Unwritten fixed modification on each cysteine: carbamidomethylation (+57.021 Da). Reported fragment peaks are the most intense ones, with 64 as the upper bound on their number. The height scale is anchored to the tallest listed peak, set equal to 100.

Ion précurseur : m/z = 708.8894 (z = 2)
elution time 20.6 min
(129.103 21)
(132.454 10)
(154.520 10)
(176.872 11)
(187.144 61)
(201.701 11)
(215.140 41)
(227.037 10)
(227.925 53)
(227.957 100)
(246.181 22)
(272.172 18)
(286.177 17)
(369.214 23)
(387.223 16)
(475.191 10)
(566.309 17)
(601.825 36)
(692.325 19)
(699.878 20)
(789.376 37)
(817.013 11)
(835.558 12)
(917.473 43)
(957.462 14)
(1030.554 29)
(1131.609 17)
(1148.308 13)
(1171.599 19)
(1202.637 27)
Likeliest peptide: TLATIKEQNGDVK
Probability correct: 0.99
Modifications: none
Theoretical neutral mass: 1415.7620 Da
Backbone bonds with an ion: 6 of 12
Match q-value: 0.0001
Observed mass: 1415.764 Da
What each peak is:
(129.103 21) [y1-H2O]
(132.454 10) [n/a]
(154.520 10) [n/a]
(176.872 11) [n/a]
(187.144 61) [a2]
(201.701 11) [n/a]
(215.140 41) [b2]
(227.037 10) [n/a]
(227.925 53) [n/a]
(227.957 100) [n/a]
(246.181 22) [y2]
(272.172 18) [n/a]
(286.177 17) [b3]
(369.214 23) [b4-H2O]
(387.223 16) [b4]
(475.191 10) [n/a]
(566.309 17) [y10++]
(601.825 36) [y11++]
(692.325 19) [n/a]
(699.878 20) [prec-H2O++]
(789.376 37) [y7]
(817.013 11) [n/a]
(835.558 12) [n/a]
(917.473 43) [y8]
(957.462 14) [n/a]
(1030.554 29) [y9]
(1131.609 17) [y10]
(1148.308 13) [n/a]
(1171.599 19) [b11]
(1202.637 27) [y11]

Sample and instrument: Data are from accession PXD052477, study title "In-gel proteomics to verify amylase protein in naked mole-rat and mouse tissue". The study's record names Mus musculus and Heterocephalus glaber. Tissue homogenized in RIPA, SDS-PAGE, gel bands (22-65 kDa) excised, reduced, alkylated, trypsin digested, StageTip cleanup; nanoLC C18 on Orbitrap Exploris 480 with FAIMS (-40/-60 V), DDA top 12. Recorded for this sample: extract: in-gel tryptic digest. Peptides were generated by digestion with trypsin. Spectra were recorded on Orbitrap Exploris 480 using HCD fragmentation.